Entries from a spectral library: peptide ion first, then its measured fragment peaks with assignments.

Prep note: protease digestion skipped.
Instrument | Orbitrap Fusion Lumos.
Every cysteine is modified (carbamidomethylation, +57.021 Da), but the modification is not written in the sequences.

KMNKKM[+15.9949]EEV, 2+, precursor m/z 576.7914
122.08=22
129.10=151
140.12=13
178.15=29
189.09=29
190.58=10
217.08=23
226.15=13
229.12=27 y2-H2O+
331.65=13
346.51=11
355.07=19
398.21=16
453.73=15 b7++
478.55=13
486.75=11
495.26=15
502.28=28 b4+
518.75=22
535.79=21
536.28=49
544.73=60
545.25=19
548.32=15
567.78=44 p-H2O++
568.28=77 p-NH3++
570.63=28
570.96=20
571.29=22
630.37=20 b5+
651.30=22 y5+
658.36=22
658.69=27
696.05=23
720.41=19
814.13=19
842.46=20 b7-CH4SO+
893.44=52 y7+
906.45=21 b7+
960.47=33 y8-CH4SO+
971.50=49 b8-CH4SO+
987.04=20
1019.86=23
1024.48=81 y8+
1035.49=99 b8+
1053.50=55
1088.57=418
1152.57=1000 p+
How sure: 99%

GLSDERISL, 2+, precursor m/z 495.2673
120.08=18
129.10=66
132.10=33 y1+
136.08=14
143.12=418 a2+
171.11=108 b2+
173.13=33
187.14=117
200.14=10
201.12=25 y2-H2O+
215.14=44
219.13=59 y2+
258.14=17 b3+
260.20=15
335.11=19
363.11=18
381.12=21
431.13=12
471.18=10
488.20=19 int(SDER)
488.32=42 y4+
547.31=15
601.29=26
617.36=280 y5+
644.32=17
658.31=49 b6+
662.33=48
670.31=14
671.37=11
688.32=55
706.33=28
729.42=24
732.31=10
732.39=180 y6+
743.40=33 a7+
757.40=29
771.39=33 b7+
775.42=115
801.41=60 y7-H2O+
819.42=1000 y7+
829.40=33
840.42=32 b8-H2O+
858.43=57 b8+
971.51=56
989.40=17
How sure: 99%

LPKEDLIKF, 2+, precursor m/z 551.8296
120.08=54 F immonium
129.10=368
136.08=17
166.09=37 y1+
182.08=12
183.15=46 a2+
187.14=11
211.14=33 b2+
226.15=44 int(PK)
242.19=25 int(IK)
277.15=19 y2-NH3+
294.18=184 y2+
339.24=15 b3+
358.16=21 int(EDL)
391.24=16
407.26=12 y3+
421.75=18
463.12=12
468.28=18 b4+
470.22=17 int(PKED)
471.24=16 int(EDLI)
481.13=16
486.28=13 y8-H2O++
486.78=30 y8-NH3++
520.35=17 y4+
565.30=10 b5-H2O+
571.34=16
583.31=96 b5+
599.34=64
625.22=19
635.37=15 y5+
668.40=38 a6+
678.38=22 b6-H2O+
696.39=416 b6+
727.43=36
764.41=81 y6+
781.48=56 a7+
791.46=16 b7-H2O+
809.47=410 b7+
824.49=140
892.51=306 y7+
937.57=75 b8+
955.58=68
987.59=12
989.45=11
989.56=1000 y8+
1084.62=28
1102.65=631 p+
How sure: 99%

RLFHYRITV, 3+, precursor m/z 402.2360
110.07=837 H immonium
112.09=37 R-NH3 immonium
118.09=75 y1+
120.08=387 F immonium
129.10=55
136.08=331 Y immonium
157.11=58
165.05=125
178.15=32
182.08=174
183.15=48
199.18=61
207.11=35
219.13=55 y2+
225.17=57
233.16=51
242.20=105 a2+
243.15=59
251.15=115
270.19=270 b2+
303.14=182
320.17=59 int(YR)
329.53=39
364.23=75
384.20=46
389.27=510 a3+
399.25=42 b3-H2O+
416.23=100
417.26=839 b3+
451.26=30
488.32=190 y4+
490.31=42
506.31=70
516.29=45 y8-NH3++
522.31=204
526.32=331 a4+
534.30=55 int(YRIT)
552.31=283
554.32=385 b4+
584.36=62
607.36=60
633.37=37 y5-H2O+
651.38=946 y5+
689.37=112
717.39=41 b5+
734.41=62
744.33=66
788.44=313 y6+
831.36=140
845.49=146 a6+
856.46=461 b6-NH3+
873.48=1000 b6+
899.52=138
941.56=49
958.57=636
969.54=39 b7-NH3+
985.56=58
1004.57=169
1043.62=81
1059.62=529 a8+
1069.60=356 b8-H2O+
1087.61=186 b8+
1105.63=572
1204.69=528 p+
How sure: 99%

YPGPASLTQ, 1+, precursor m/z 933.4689
127.09=81
129.10=164
136.08=309 Y immonium
147.08=114 y1+
155.08=218
169.10=139
226.12=150 int(GPA)
233.13=312 a2+
238.12=165 int(PAS-H2O)
248.12=253 y2+
252.13=200 int(PGP)
256.13=283 int(PAS)
261.12=185 b2+
295.14=130
295.18=363
304.13=138
313.15=93 int(GPAS)
318.14=149 b3+
320.16=75
323.17=1000 int(PGPA)
337.19=85
340.20=73
341.22=110
351.20=150
364.20=80
369.21=136 int(PASL)
375.16=82
380.23=86
385.17=83
392.19=271
398.24=130
408.22=120
410.20=248 int(PGPAS)
426.23=104
434.24=88
441.21=81
452.25=104
458.24=433 a5+
470.26=91 int(PASLT)
477.28=79
486.23=176 b5+
495.29=182
505.28=419
523.28=196 int(PGPASL)
527.26=73
545.27=122 a6+
555.25=245 b6-H2O+
573.26=84 b6+
598.32=119 y6-H2O+
606.32=219
616.33=335 y6+
624.33=171
640.34=199
655.34=81 y7-H2O+
658.35=469 a7+
668.34=176 b7-H2O+
673.35=185 y7+
686.35=138 b7+
752.39=184 y8-H2O+
759.40=80 a8+
769.39=176 b8-H2O+
770.40=825 y8+
787.40=102 b8+
915.45=104 p-H2O+
How sure: 99%